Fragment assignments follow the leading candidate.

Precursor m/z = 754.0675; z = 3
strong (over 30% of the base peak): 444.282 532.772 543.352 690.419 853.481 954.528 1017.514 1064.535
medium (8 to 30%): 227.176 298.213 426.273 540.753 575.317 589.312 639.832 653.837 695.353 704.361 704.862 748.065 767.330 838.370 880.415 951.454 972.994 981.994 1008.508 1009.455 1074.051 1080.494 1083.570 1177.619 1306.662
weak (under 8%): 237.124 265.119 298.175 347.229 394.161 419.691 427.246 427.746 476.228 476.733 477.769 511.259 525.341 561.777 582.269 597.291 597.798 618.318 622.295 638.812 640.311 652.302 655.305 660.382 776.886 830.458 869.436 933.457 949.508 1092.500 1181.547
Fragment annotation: [(347.23, "y3 +TVK"), (444.28, "y4 +P"), (543.35, "y5 +V"), (690.42, "y6 +F"), (853.48, "y7 +Y"), (427.25, "y7^2+"), (954.53, "y8 +T"), (477.77, "y8^2+"), (1083.57, "y9 +E"), (869.44, "y15^2+"), (933.46, "y16^2+ +Q"), (981.99, "y17^2+ +P"), (1017.51, "y18^2+ +A"), (1074.05, "y19^2+ +L"), (227.18, "b2 +LL"), (298.21, "b3 +A"), (660.38, "b6 +PQH"), (949.51, "b9 +STT"), (1064.54, "b10 +D"), (532.77, "b10^2+"), (1177.62, "b11 +L"), (589.31, "b11^2+"), (1306.66, "b12 +E"), (653.84, "b12^2+"), (704.36, "b13^2+ +T"), (426.27, "y4-H2O"), (525.34, "y5-H2O"), (972.99, "y17-H2O^2+"), (1008.51, "y18-H2O^2+"), (830.46, "b8-H2O"), (695.35, "b13-H2O^2+"), (776.89, "b14-H2O^2+"), (748.07, "parent-H2O^3+"), (237.12, "internal-TY-CO"), (265.12, "internal-TY"), (298.18, "internal-VPT"), (394.16, "internal-ETY"), (511.26, "internal-TYFV"), (652.30, "internal-PQHSTT"), (704.86, "b13^2+ M+1")]
Best hit: LLAPQHSTTDLETYFVPTVK
Certainty: confident, 99%
Alternative assignments: none found
Modifications: none
Theoretical neutral mass: 2259.1787 Da
Mass error: +0.9 ppm
Explained intensity: 79%
Bonds covered: 15 of 19
Measured neutral mass: 2259.181 Da
Order taken from the database: S7-T9, T18-K20

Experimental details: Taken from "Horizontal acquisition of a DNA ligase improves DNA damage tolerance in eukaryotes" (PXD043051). Sample organism: Adineta vaga. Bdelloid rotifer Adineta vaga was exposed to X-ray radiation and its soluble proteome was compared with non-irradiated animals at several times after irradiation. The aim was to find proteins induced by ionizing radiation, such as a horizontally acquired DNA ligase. Sample conditions: material: whole animal soluble protein extract. Proteolysis: trypsin. MS instrument: timsTOF Pro.